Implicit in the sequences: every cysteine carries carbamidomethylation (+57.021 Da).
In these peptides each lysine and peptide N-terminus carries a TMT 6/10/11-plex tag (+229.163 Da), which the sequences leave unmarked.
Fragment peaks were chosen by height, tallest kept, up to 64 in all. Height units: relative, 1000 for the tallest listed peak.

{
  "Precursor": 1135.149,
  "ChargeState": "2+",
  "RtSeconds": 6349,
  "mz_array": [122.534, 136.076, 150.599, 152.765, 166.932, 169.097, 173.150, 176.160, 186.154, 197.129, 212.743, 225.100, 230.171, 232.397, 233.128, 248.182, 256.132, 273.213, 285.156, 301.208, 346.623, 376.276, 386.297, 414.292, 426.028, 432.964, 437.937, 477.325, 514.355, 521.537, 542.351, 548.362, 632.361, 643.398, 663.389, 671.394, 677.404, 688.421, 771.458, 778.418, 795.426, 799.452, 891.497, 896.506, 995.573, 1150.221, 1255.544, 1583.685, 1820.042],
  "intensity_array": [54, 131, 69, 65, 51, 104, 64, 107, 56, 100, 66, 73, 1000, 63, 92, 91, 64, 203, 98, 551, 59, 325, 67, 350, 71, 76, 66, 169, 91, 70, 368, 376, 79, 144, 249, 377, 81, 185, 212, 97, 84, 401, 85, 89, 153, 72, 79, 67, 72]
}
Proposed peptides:
#1 ALQEQPVVNAVIDDATK 0.99
Modified residues: only the fixed ones
Chemical formula: C94[13C]8H171N23[15N]2O32
Theoretical neutral mass: 2268.2731 Da
Backbone bonds with an ion: 13 of 16
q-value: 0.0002
From protein: Dihydrolipoyllysine-residue succinyltransferase component of 2-oxoglutarate dehydrogenase complex, mitochondrial (Dlst, Q9D2G2)
Protein positions: 292-308
Taxon: Mus musculus
Observed mass: 2268.283 Da
Specificity: one end was not made by the enzyme
Order not shown by the fragments: V8-V11
Peak labels:
230.171 tag ion
301.208 b1
799.452 b5
671.394 b4
548.362 y3
542.351 b3
414.292 b2
376.276 y1
663.389 y4
771.458 a5
273.213 a1
477.325 y2
995.573 b7
643.398 a4
197.129 internal PV
285.156 internal VNA
778.418 y5
514.355 a3
896.506 b6
891.497 y6
386.297 a2

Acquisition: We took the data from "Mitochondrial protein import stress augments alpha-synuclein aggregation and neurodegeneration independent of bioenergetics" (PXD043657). The origin of the sample is Mus musculus. Protein cleavage by trypsin. Instrument for these spectra: Orbitrap Fusion Lumos.